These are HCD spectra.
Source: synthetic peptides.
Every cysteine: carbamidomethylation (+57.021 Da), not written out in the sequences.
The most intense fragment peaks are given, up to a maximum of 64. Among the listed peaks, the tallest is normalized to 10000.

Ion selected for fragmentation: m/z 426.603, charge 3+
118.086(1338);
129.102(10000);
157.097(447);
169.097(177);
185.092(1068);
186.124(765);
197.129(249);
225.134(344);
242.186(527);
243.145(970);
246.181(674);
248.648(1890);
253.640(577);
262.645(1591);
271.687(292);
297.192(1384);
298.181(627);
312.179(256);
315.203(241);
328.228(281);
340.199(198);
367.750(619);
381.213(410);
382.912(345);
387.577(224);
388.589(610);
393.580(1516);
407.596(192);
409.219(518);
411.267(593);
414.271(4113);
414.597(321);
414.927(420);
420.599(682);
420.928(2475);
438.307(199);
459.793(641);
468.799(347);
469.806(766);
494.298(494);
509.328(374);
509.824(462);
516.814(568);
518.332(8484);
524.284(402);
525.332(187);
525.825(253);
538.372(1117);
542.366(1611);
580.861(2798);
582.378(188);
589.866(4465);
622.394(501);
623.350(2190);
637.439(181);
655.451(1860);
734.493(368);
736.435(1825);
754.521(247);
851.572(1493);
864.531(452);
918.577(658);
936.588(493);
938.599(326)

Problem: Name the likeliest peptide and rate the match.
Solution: GGKPSPVLKPAKV
Probability correct: 0.99

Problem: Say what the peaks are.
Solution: 118.086 y1 +V, 246.181 y2 +K, 414.271 y4 +PA, 542.366 y5 +K, 271.687 y5^2, 655.451 y6 +L, 328.228 y6^2, 754.521 y7 +V, 851.572 y8 +P, 938.599 y9 +S, 469.806 y9^2, 518.332 y10^2 +P, 582.378 y11^2 +K, 388.589 y11^3, 407.596 y12^3 +G, 243.145 b3 +GGK, 340.199 b4 +P, 524.284 b6 +SP, 262.645 b6^2, 623.350 b7 +V, 312.179 b7^2, 736.435 b8 +L, 864.531 b9 +K, 516.814 b11^2 +PA, 580.861 b12^2 +K, 509.328 y10-H2O^2, 225.134 b3-H2O, 409.219 b5-H2O, 253.640 b6-H2O^2, 420.599 prec-H2O^3, 420.928 prec-NH3^3, 157.097 PS-CO internal, 169.097 PA internal, 185.092 PS internal, 186.124 GK internal, 197.129 PV internal, 242.186 LK internal, 297.192 KPA internal, 381.213 PSPV internal, 438.307 PVLK internal, 494.298 PSPVL internal, 622.394 PSPVLK internal